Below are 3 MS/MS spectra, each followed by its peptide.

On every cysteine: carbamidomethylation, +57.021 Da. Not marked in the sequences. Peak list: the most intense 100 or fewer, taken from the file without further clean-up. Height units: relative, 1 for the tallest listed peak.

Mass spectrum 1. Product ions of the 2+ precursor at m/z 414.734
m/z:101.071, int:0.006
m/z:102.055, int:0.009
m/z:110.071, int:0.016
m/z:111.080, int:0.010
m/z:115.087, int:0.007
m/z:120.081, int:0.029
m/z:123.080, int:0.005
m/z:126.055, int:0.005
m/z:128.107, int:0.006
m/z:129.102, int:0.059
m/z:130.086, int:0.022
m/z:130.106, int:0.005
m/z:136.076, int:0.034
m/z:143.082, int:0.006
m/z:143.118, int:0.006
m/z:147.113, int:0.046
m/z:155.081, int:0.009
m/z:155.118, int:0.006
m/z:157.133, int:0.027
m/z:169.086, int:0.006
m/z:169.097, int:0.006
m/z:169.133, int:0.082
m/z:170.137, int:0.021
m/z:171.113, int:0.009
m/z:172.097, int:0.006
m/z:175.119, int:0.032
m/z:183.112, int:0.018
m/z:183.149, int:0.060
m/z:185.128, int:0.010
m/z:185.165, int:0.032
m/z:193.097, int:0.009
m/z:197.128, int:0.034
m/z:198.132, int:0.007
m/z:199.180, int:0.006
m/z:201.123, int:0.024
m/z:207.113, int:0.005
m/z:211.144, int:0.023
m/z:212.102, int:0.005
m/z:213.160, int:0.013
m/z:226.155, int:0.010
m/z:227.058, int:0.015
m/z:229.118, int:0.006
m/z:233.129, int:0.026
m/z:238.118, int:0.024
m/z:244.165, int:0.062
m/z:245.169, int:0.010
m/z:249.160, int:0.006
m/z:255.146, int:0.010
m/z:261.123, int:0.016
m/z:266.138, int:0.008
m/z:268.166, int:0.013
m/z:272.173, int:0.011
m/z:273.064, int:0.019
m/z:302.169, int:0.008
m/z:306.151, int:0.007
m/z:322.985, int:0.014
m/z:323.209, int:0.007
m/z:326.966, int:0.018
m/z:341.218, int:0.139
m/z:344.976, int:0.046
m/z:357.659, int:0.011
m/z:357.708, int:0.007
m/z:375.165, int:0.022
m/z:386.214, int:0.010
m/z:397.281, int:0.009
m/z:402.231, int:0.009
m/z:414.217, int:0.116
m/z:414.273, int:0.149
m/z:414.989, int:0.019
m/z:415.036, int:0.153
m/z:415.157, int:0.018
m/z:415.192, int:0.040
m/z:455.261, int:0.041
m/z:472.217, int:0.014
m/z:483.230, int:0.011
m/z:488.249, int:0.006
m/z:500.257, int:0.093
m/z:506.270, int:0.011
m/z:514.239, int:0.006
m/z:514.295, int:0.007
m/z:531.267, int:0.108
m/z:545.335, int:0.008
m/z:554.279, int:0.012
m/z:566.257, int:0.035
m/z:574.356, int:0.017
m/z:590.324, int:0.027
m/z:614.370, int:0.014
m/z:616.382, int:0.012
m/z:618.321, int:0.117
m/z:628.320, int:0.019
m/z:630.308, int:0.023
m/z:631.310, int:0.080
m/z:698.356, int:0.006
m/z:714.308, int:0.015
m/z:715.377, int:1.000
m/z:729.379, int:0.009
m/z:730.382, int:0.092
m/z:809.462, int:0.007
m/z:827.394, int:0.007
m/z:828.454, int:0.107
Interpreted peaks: 147.11: y1, 244.17: y2, 341.22: y3, 455.26: y4, 618.32: y5, 715.38: y6, 211.14: b2, 488.25: b4, 129.10: y1-H2O, 130.09: y1-NH3, 226.16: y2-H2O, 323.21: y3-H2O, 698.36: y6-NH3, 183.15: a2, 212.10: int(NP), 233.13: int(PY-CO), 261.12: int(PY), 375.17: int(PYN), 472.22: int(PYNP), 136.08: imm(Y), 130.11: y1-H2O isotope, 245.17: y2 isotope
Putative IDs:
1. IPYNPPK - 0.98
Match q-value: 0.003; From protein: Transcription elongation factor SPT4 homolog (LOC104239638, A0A1U7XNZ3); Residues the ladder does not order: none

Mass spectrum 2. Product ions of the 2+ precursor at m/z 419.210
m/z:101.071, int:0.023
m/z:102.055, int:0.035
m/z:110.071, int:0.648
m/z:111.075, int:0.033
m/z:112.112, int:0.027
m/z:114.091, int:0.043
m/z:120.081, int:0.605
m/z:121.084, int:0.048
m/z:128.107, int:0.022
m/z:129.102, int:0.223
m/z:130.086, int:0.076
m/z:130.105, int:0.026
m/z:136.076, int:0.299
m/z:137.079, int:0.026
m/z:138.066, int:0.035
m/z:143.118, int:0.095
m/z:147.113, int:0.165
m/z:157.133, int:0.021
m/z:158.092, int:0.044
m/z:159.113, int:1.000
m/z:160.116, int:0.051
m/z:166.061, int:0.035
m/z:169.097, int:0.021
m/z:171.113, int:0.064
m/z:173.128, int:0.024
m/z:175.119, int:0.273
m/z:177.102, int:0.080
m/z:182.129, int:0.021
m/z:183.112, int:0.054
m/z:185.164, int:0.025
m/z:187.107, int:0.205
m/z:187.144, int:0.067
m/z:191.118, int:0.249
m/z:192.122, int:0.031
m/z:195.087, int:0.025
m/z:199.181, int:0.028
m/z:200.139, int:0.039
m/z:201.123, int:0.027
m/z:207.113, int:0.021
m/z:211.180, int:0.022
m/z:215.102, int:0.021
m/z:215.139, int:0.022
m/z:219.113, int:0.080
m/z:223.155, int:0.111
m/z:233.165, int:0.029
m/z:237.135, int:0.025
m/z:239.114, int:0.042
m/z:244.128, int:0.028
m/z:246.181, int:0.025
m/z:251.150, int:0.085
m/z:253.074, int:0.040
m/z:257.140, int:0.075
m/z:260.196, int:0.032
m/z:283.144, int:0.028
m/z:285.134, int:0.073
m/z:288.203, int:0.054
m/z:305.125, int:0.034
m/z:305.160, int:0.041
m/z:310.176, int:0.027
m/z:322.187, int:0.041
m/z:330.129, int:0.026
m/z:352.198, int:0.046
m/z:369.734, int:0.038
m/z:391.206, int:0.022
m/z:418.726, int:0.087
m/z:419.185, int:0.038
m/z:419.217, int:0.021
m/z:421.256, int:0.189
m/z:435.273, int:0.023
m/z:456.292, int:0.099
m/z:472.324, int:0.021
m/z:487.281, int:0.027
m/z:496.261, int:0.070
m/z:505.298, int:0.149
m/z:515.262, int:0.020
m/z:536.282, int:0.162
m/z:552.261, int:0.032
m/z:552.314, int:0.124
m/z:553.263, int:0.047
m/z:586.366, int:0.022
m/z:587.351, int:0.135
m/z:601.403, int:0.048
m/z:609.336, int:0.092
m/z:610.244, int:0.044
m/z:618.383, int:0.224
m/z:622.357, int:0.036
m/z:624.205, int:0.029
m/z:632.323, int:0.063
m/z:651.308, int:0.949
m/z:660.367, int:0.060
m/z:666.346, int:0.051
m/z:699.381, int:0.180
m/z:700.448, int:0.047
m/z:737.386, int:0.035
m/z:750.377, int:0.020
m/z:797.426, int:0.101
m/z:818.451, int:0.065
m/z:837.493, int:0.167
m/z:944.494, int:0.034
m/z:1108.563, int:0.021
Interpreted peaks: 175.12: y1, 322.19: y2, 421.26: y3, 536.28: y4, 651.31: y5, 750.38: y6, 187.11: b2, 158.09: y1-NH3, 305.16: y2-NH3, 169.10: b2-H2O, 159.11: a2, 330.13: int(VDD), 120.08: imm(F), 121.08: imm(F) isotope, 160.12: a2 isotope
Putative IDs:
1. SVDDVFR - 0.95
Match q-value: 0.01; Residues the ladder does not order: none

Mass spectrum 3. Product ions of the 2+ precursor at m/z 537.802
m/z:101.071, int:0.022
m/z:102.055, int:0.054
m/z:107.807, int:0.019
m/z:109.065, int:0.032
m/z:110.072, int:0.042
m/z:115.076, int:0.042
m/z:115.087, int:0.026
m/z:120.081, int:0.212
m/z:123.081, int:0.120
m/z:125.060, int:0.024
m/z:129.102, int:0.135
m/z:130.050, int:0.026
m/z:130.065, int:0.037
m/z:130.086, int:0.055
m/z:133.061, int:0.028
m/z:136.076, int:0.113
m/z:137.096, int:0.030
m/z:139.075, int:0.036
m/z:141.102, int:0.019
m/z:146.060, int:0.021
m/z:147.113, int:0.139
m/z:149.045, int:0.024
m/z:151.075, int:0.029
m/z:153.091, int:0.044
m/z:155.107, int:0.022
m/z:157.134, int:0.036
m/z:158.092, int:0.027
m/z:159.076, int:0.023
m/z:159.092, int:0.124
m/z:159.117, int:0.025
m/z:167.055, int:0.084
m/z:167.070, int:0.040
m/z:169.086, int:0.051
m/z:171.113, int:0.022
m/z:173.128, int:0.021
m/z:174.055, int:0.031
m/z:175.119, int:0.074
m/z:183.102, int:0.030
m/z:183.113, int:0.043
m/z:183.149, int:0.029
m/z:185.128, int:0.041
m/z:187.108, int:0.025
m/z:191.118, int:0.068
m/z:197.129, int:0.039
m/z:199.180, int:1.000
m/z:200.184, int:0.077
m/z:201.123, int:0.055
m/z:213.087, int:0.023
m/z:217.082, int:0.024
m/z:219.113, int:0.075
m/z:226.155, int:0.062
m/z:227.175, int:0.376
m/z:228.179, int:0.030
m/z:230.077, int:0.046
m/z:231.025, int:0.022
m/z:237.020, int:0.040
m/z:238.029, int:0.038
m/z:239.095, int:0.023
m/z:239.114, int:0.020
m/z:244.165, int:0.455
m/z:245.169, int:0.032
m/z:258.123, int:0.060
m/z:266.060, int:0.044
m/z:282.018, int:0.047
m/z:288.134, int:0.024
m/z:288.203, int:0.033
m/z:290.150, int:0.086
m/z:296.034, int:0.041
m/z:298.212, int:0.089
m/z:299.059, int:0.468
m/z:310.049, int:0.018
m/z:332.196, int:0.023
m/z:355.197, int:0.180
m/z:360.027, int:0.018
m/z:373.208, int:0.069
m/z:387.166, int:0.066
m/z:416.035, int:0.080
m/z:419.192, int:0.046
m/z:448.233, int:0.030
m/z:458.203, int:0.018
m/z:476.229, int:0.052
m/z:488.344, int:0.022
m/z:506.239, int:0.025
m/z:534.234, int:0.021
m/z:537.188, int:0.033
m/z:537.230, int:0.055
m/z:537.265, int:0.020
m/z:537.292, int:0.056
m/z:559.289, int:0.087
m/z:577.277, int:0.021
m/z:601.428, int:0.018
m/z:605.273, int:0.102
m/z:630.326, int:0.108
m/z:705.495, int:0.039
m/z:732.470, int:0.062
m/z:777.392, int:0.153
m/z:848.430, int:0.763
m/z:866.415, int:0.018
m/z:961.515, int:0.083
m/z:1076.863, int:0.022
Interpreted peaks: 147.11: y1, 244.17: y2, 373.21: y3, 559.29: y4, 630.33: y5, 777.39: y6, 848.43: y7, 961.52: y8, 227.18: b2, 298.21: b3, 129.10: y1-H2O, 130.09: y1-NH3, 226.16: y2-H2O, 355.20: y3-H2O, 199.18: a2, 157.13: int(IA-CO), 185.13: int(IA), 191.12: int(AF-CO), 219.11: int(AF), 258.12: int(AW), 290.15: int(AFA), 332.20: int(IAF), 387.17: int(AWE), 476.23: int(AFAW), 534.23: int(FAWE), 102.06: imm(E), 120.08: imm(F), 159.09: imm(W), 200.18: a2 isotope, 228.18: b2 isotope, 245.17: y2 isotope
Putative IDs:
1. IIAFAWEPK - 0.99
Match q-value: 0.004; Residues the ladder does not order: none

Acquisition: The material is from Nicotiana benthamiana. The sample was digested using trypsin. The peak lists were processed by MaxQuant, which moves fragments of known charge to their 1+ m/z.